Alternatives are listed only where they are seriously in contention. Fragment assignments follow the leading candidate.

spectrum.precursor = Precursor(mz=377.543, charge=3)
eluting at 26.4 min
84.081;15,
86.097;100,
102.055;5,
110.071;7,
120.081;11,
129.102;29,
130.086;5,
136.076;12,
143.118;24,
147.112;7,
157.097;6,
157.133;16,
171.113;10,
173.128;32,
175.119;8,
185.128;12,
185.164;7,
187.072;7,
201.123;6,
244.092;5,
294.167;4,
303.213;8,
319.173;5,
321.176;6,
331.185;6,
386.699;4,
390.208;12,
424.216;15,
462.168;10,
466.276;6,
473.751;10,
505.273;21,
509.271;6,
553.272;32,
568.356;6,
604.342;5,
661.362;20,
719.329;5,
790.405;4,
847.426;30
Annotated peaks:
86.097: Imm-L/I
847.426: y_8
129.102: y_1-H2O
143.118: int. AV-CO
505.273: y_4
661.362: y_6
157.133: a_2
84.081: Imm-K-NH3
424.216: y_8 2+
185.128: b_2
171.113: int. AV
473.751: y_9 2+
303.213: y_2
147.112: y_1
187.072: int. GE
331.185: y_6 2+
509.271: y_10 2+
157.097: int. VG
604.342: y_5
130.086: y_1-NH3
102.055: Imm-E
244.092: int. GEG
790.405: y_7
386.699: y_7-H2O 2+
Best match: IAVGEGVSDRK
Match probability: 0.99
Modified residues: none
Formula: C47H83N15O17
Share of listed intensity explained: 68%
Cleavages seen: 9 of 10
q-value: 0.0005
Source protein: Synaptic vesicle membrane protein VAT-1 homolog (VAT1, Q99536)
Position in protein: 119-129
Taxon: Homo sapiens
Cleavage: one end was not made by the enzyme

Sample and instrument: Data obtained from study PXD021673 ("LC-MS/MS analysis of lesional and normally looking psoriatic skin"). The sample under study is from Homo sapiens. Recorded for this sample: material: healthy skin; clinical group: healthy volunteer. The proteins underwent trypsin digestion. Measured on Q Exactive (HCD).